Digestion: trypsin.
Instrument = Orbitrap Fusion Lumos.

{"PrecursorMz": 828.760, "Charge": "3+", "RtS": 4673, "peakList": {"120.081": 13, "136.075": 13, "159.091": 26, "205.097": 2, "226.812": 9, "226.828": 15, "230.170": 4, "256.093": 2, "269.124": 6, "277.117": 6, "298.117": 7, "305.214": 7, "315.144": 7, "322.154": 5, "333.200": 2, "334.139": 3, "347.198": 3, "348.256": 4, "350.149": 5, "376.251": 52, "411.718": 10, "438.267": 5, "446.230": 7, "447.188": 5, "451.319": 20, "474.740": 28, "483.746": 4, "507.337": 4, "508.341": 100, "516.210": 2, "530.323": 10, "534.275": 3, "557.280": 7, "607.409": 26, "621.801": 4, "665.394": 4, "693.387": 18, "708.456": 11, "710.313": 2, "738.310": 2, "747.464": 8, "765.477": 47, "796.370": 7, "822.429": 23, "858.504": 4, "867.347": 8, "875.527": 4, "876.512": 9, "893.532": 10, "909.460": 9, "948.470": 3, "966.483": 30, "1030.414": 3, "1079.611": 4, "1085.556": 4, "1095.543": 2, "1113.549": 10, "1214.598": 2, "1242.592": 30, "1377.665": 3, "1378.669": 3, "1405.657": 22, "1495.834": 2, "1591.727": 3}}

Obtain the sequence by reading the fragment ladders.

Neutral precursor mass: 2483.258 Da, from m/z 828.760 at charge 3+.

Take water plus a proton (19.018) as the start and read the y series from the C-terminus:
y1 451.319: +432.301 = K(+304.21)
y2 508.341: +57.022 = G
y3 607.409: +99.068 = V
y4 708.456: +101.047 = T
y5 765.477: +57.021 = G
y6 893.532: +128.055 = Q
y7 1079.611: +186.079 = W
Gap between the last y ion and the whole peptide (MH+): 1404.65 = a stretch that the mass alone does not identify

In the b series, reading runs from the N-terminus and begins at a proton (1.007):
b1 376.251: +375.244 = A with the terminal +304.21
b3 530.323: +154.072 = possibly G + P (order not shown)
b4 693.387: +163.064 = Y
b5 822.429: +129.042 = E
b6 909.460: +87.031 = S
b7 966.483: +57.023 = G
b8 1113.549: +147.066 = F
b9 1242.592: +129.043 = E
b10 1405.657: +163.065 = Y
b11 1591.727: +186.070 = W

Reading, N- to C-terminus: (+304.21)-A[154.072]YESGFEYWQGTVGK(+304.21) (unresolved stretches are given as masses).

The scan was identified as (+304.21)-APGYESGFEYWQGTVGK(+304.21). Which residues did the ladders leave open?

154.072: PG, 154.074 by calculation
Whole peptide: calculated 2483.262 Da, measured 2483.258.

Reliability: 99%
Peak labels:
- 451.319: y1+ +K(+304.21)
- 508.341: y2+ +G
- 607.409: y3+ +V
- 708.456: y4+ +T
- 765.477: y5+ +G
- 893.532: y6+ +Q
- 1079.611: y7+ +W
- 376.251: b1+ +(+304.21)-A
- 530.323: b3+ +PG
- 693.387: b4+ +Y
- 822.429: b5+ +E
- 909.460: b6+ +S
- 966.483: b7+ +G
- 1113.549: b8+ +F
- 1242.592: b9+ +E
- 1405.657: b10+ +Y
- 1591.727: b11+ +W
- 747.464: y5-H2O+
- 875.527: y6-H2O+
- 876.512: y6-NH3+
- 438.267: y6-H2O++
- 948.470: b7-H2O+
- 1095.543: b8-H2O+
- 348.256: a1+
- 665.394: a4+
- 1085.556: a8+
- 1214.598: a9+
- 1377.665: a10+
- 205.097: internal GF
- 277.117: internal FE
- 315.144: internal WQ
- 322.154: internal YW-CO
- 334.139: internal GFE
- 350.149: internal YW
- 447.188: internal PGYE
- 120.081: immonium F
- 136.075: immonium Y
- 159.091: immonium W
- 305.214: tag ion
- 1378.669: a10+ iso1